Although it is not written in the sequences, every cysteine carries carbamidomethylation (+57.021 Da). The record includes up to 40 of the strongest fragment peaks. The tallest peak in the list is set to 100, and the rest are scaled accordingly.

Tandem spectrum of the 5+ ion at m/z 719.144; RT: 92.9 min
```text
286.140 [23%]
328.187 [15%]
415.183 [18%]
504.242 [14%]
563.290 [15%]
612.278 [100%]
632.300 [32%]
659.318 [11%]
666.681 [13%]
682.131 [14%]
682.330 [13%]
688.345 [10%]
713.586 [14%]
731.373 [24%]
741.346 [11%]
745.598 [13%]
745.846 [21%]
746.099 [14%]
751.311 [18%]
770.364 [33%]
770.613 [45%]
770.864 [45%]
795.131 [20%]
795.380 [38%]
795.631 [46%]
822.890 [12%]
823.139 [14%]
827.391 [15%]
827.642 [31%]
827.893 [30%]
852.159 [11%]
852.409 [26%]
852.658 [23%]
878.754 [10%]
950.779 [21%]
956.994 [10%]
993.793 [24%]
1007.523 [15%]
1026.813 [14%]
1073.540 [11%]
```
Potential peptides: {"GEVEVVESEGEDHVFHLLKPECDNAIEVM[Oxidation]HK": "toss-up, 60%"}
Neutral mass: 3590.684 Da
Labelled peaks:
```text
286.140 [23%] b3
328.187 [15%] unknown
415.183 [18%] b4
504.242 [14%] unknown
563.290 [15%] unknown
612.278 [100%] unknown
632.300 [32%] unknown
659.318 [11%] y5
666.681 [13%] unknown
682.131 [14%] unknown
682.330 [13%] unknown
688.345 [10%] unknown
713.586 [14%] unknown
731.373 [24%] unknown
741.346 [11%] unknown
745.598 [13%] unknown
745.846 [21%] unknown
746.099 [14%] unknown
751.311 [18%] unknown
770.364 [33%] unknown
770.613 [45%] unknown
770.864 [45%] unknown
795.131 [20%] unknown
795.380 [38%] unknown
795.631 [46%] unknown
822.890 [12%] unknown
823.139 [14%] unknown
827.391 [15%] unknown
827.642 [31%] unknown
827.893 [30%] unknown
852.159 [11%] unknown
852.409 [26%] unknown
852.658 [23%] unknown
878.754 [10%] y22+++
950.779 [21%] y24+++
956.994 [10%] unknown
993.793 [24%] y25+++
1007.523 [15%] unknown
1026.813 [14%] y26+++
1073.540 [11%] unknown
```

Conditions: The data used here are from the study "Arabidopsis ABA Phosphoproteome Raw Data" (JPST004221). The material is from Arabidopsis thaliana. Conditions of this sample: strain: Col-0; genotype: wild type; material: shoot; treatment: abscisic acid (ABA); dose: 50 µM; time: 90 min; extract: phosphopeptide enrichment (HAMMOC). Enzyme: trypsin. The measurements used Q Exactive as the mass spectrometer and HCD for fragmentation.